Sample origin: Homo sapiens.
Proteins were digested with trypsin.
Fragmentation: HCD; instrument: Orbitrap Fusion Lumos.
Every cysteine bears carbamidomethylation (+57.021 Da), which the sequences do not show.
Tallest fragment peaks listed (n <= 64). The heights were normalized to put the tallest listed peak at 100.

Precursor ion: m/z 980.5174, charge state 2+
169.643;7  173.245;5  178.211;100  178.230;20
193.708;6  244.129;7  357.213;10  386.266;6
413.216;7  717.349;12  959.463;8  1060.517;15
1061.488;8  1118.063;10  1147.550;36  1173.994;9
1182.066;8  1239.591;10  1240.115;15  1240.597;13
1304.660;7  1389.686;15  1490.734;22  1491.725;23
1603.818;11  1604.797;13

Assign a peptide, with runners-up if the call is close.
* AATILTK[+114.0429]STLENQNWR [0.99]

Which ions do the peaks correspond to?
244.13 → b(3)
357.21 → b(4)
717.35 → y(5)
959.46 → y(7)
1060.52 → y(8)
1147.55 → y(9)
1389.69 → y(10)
1490.73 → y(11)
1491.73 → y(11)+i
1603.82 → y(12)

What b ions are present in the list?
b3 and b4.